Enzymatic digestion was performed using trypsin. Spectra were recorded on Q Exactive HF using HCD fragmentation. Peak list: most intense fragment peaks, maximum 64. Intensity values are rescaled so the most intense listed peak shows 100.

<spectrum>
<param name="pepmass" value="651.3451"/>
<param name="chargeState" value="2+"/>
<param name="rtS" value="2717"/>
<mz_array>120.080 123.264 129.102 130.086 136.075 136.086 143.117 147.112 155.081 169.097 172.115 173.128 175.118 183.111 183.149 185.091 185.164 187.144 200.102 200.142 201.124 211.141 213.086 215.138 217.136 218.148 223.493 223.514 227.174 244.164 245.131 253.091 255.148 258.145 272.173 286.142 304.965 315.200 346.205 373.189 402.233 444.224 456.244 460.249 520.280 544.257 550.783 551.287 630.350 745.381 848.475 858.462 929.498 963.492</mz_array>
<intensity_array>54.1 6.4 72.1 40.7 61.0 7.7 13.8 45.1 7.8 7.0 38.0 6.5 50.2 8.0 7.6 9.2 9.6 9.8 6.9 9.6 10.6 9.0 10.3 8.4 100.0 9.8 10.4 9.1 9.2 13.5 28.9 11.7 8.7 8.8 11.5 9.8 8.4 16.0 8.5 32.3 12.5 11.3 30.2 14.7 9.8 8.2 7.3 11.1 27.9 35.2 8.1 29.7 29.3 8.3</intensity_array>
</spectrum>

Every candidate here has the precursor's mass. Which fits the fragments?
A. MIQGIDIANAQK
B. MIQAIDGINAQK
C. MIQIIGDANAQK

It's B: MIQAIDGINAQK.

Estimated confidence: very strong, 99%
Explained peaks: 147.112 y1, 346.205 y3, 460.249 y4, 630.350 y6, 745.381 y7, 858.462 y8, 929.498 y9, 245.131 b2, 373.189 b3, 444.224 b4, 129.102 y1-H2O, 130.086 y1-NH3, 258.145 y2-NH3, 456.244 y9-H2O++, 520.280 y10-H2O++, 217.136 a2, 200.102 internal QA